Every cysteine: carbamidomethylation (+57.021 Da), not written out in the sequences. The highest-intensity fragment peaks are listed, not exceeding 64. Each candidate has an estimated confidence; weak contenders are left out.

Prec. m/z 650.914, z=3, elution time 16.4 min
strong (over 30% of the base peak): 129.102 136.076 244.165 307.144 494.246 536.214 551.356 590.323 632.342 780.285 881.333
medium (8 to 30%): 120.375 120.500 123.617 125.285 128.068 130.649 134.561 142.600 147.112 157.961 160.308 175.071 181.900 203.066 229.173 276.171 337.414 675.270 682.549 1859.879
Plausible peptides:
1) DSSCGTGYELTEDNDCK	fairly high
PTMs: only the fixed ones
Intensity explained: 45%
Cleavages seen: 6 of 16
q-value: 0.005
Assigned peaks:
| m/z | ion |
|---|---|
| 147.11 | y1 |
| 307.14 | y2 |
| 536.21 | y4 |
| 780.29 | y6 |
| 881.33 | y7 |
| 203.07 | b2 |
| 129.10 | y1-18 |
| 175.07 | a2 |
| 136.08 | immonium Y |

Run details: Proteolysis: trypsin. MS/MS acquired on Q Exactive.